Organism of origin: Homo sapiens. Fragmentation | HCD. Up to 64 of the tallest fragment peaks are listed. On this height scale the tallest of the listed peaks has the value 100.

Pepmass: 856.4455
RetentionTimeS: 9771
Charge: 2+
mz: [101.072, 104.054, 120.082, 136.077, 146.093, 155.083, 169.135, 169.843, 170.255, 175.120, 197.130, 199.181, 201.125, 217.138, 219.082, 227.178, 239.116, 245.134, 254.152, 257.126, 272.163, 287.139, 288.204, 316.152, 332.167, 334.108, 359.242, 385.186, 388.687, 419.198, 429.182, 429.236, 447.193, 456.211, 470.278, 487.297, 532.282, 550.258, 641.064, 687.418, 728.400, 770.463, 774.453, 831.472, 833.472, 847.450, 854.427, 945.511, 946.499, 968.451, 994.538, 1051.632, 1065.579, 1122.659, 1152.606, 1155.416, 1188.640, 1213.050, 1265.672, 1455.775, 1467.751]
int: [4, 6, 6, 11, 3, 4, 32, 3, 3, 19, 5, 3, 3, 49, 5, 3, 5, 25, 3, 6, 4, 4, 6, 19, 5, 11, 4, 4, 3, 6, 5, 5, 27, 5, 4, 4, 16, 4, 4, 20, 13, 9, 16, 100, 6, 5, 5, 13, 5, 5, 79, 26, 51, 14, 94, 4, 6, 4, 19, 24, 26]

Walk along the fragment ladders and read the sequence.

The precursor, m/z 856.4455 with charge state 2+, has neutral mass 1710.876 Da.

The y-ion series, read from the C-terminus, with a start of 19.018 (water plus a proton):
y1 175.120: +156.102 = R
y2 288.204: +113.084 = L/I
y3 359.242: +71.038 = A
y4 487.297: +128.055 = Q
y6 687.418: +200.121 = tentatively L/I + S, or T + V, order unknown
y7 774.453: +87.035 = S
y8 831.472: +57.019 = G
y9 994.538: +163.066 = Y
y10 1065.579: +71.041 = A
y11 1152.606: +87.027 = S
y 1467.751: +315.145 = a gap, not read here
From the last y ion to the intact peptide (MH+): 244.13 = tentatively F + P, or L/I + M, order unknown

b series read N-terminus first; origin at a proton (1.007):
b2 245.134: +244.127 = tentatively F + P, or L/I + M, order unknown
b3 332.167: +87.033 = S
b4 447.193: +115.026 = D

Given the precursor mass, the b ion at 447.193 and the y ion at 1152.606 break bonds that are 113.09 apart: L/I

Combined: [244.127]SDLSAYGS[200.121]QALR. These steps give only the mass of each gap. I and L are not distinguished.

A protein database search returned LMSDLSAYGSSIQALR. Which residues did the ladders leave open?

The gap of 244.127 is LM, calculated 244.125.
The gap of 200.121 is SI, calculated 200.116.
Total: 1710.861 Da calculated, 1710.876 Da from the precursor.

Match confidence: 0.99
Explained peaks: 831.472: y8 | 1152.606: y11 | 994.538: y9 | 1065.579: y10 | 217.138: a2 | 447.193: b4 | 1467.751: y14 | 245.134: b2 | 687.418: y6 | 175.120: y1 | 316.152: int SDL | 774.453: y7 | 334.108: int MSD | 136.077: imm. Y | 419.198: a4 | 104.054: imm. M | 288.204: y2 | 429.182: b4-H2O | 219.082: int MS | 332.167: b3 | 487.297: y4 | 359.242: y3 | 101.072: imm. Q | 272.163: int LSA | 470.278: y4-NH3 | 254.152: int LSA-H2O | 201.125: int LS